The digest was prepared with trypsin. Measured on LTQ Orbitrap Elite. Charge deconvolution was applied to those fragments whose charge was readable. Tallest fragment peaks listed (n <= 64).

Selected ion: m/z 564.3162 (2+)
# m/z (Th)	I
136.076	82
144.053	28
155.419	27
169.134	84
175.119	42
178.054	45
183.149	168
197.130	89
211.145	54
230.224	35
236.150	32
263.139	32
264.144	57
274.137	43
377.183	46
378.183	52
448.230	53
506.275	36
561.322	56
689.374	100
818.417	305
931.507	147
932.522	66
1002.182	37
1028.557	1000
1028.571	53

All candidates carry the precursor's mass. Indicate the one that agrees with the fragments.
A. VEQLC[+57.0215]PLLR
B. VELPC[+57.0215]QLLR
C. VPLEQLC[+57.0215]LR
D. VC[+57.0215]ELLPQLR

C, peptide VPLEQLC[+57.0215]LR. The counts of b and y ions that match are 2 for A, 3 for B, 8 for C and 2 for D.

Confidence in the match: 99%
Fragment matches:
1028.56 y8
818.42 y6
183.15 internal PL-CO
931.51 y7
689.37 y5
197.13 b2
169.13 a2
561.32 y4
211.15 internal PL
448.23 y3
175.12 y1
506.28 y8-NH3++